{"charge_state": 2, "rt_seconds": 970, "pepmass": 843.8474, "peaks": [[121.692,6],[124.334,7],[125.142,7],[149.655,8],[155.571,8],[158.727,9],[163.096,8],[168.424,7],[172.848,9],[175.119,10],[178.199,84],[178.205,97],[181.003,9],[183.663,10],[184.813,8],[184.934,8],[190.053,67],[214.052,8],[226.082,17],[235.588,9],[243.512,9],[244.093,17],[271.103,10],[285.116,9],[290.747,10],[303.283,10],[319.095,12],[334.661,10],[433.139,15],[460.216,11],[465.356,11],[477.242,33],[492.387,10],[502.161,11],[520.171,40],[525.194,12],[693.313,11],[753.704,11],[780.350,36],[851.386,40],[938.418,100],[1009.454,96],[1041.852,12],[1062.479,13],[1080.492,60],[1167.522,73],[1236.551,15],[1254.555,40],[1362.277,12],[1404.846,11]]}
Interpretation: [+42.0106]-M[+15.9949]ENSSAASASSEAGSSR, 99%
Modifications: acetylation on the N-terminus and oxidation on M1; Molecular formula: C62H103N21O32S; From protein: CBP80/20-dependent translation initiation factor (Ctif, Q6PEE2); Residues: 1-17; Precursor neutral mass: 1685.680 Da
Annotation: y1+ 175.119, b1+ 190.053, EN-H2O internal 226.082, EN internal 244.093, b2+ 319.095, b3+ 433.139, y5-NH3+ 460.216, y5+ 477.242, b4-H2O+ 502.161, b4+ 520.171, y7+ 693.313, y8+ 780.350, y9+ 851.386, y10+ 938.418, y11+ 1009.454, y12-H2O+ 1062.479, y12+ 1080.492, y13+ 1167.522, y14-H2O+ 1236.551, y14+ 1254.555

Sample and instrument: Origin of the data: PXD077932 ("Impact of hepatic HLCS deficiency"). Organism(s): Mus musculus. Experimental condition: run type: fraction series; material: liver; genotype: Hlcs floxed; time: 24 h fasted; tmt mix: eGFP-injected control and iCre-injected Hlcs liver knockout; fraction: 18. Enzymatic digestion was performed using trypsin. Measured on Orbitrap Fusion Lumos (HCD).